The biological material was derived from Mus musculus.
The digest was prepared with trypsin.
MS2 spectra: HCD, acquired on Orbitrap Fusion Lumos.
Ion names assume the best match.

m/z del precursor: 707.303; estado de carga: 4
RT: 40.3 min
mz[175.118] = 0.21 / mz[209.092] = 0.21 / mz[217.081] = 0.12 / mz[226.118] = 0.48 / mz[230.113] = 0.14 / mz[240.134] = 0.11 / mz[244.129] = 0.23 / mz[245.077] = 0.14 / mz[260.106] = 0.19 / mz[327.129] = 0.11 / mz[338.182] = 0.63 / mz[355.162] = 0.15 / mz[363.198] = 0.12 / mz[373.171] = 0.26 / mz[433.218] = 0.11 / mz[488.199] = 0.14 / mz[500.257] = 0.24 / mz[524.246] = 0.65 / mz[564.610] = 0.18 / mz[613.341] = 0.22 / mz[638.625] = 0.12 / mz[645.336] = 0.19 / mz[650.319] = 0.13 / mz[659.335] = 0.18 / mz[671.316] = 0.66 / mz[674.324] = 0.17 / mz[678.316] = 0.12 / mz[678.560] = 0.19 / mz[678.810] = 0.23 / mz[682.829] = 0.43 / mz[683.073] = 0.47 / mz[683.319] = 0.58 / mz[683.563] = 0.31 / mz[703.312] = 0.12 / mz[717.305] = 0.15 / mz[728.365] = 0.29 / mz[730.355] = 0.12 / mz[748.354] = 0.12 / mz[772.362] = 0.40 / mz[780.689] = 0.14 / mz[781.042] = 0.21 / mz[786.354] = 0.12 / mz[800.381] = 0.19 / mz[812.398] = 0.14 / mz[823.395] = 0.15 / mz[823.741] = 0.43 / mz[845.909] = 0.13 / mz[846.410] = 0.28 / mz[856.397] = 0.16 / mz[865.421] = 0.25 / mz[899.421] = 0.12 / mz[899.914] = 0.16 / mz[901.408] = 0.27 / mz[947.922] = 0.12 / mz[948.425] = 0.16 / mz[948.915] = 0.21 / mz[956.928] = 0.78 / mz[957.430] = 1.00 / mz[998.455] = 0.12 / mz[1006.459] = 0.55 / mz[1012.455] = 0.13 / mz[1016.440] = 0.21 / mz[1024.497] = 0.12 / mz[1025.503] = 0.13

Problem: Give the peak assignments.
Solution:
ion	m/z
y1	175.118
int(DT)	217.081
b2-H2O	226.118
int(TQ)	230.113
b2	244.129
int(ED)	245.077
y2	338.182
b3-H2O	355.162
b3	373.171
b4	488.199
y4	524.246
y5	671.316
b12-H3PO4²⁺	678.810
b6	717.305
y6	772.362
y13²⁺	800.381
y14-NH3²⁺	856.397
y15-H3PO4²⁺	899.421
y15-H3PO4²⁺ iso1	899.914
y7	901.408
y16-H3PO4²⁺	956.928
y16-H3PO4²⁺ iso1	957.430
y17-H3PO4²⁺	1006.459
y8	1016.440

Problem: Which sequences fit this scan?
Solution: DKEDTQVDS(ph)EARPMKDETFGEYR [99%]

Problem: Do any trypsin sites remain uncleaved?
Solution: 2: after K2 and K15.

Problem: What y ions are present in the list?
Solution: y1, y2, y4, y5, y6, y7, y8 and y13.

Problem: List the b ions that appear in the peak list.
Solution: b2, b3, b4 and b6.

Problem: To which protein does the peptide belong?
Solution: Neural cell adhesion molecule L1 (L1cam, P11627), residues 1158 to 1180.